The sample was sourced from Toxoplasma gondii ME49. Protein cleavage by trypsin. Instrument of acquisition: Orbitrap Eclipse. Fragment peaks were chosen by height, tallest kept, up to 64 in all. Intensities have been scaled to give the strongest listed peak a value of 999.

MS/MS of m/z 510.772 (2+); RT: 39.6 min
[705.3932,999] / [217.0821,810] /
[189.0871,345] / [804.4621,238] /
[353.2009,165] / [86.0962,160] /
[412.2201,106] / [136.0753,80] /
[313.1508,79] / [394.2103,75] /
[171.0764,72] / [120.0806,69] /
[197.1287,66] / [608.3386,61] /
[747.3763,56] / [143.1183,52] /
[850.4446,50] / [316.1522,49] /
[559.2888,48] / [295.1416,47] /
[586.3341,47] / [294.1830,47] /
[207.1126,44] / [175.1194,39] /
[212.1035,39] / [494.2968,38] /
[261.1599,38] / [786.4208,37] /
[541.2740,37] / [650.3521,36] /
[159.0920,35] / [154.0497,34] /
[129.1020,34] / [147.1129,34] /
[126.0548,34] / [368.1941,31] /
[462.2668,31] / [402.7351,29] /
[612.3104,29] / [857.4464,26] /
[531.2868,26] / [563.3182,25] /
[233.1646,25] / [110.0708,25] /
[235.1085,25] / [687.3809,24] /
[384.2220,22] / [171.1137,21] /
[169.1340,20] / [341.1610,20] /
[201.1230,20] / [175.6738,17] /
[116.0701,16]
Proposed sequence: SEVPNTVFK, very strong
Mods: none
Chemical formula: C46H73N11O15
Calculated monoisotopic mass: 1019.5288 Da
Intensity explained: 73%
Taxon: Toxoplasma gondii
Measured neutral mass: 1019.529 Da
Peak assignments:
147.1129	y1
294.1830	y2
494.2968	y4
608.3386	y5
705.3932	y6
353.2009	y6²⁺
804.4621	y7
402.7351	y7²⁺
217.0821	b2
316.1522	b3
129.1020	y1-H2O
687.3809	y6-H2O
189.0871	a2
169.1340	internal VP-CO
197.1287	internal VP
201.1230	internal TV
212.1035	internal PN
295.1416	internal PNT-H2O
313.1508	internal PNT
412.2201	internal VPNT
559.2888	internal PNTVF
120.0806	imm F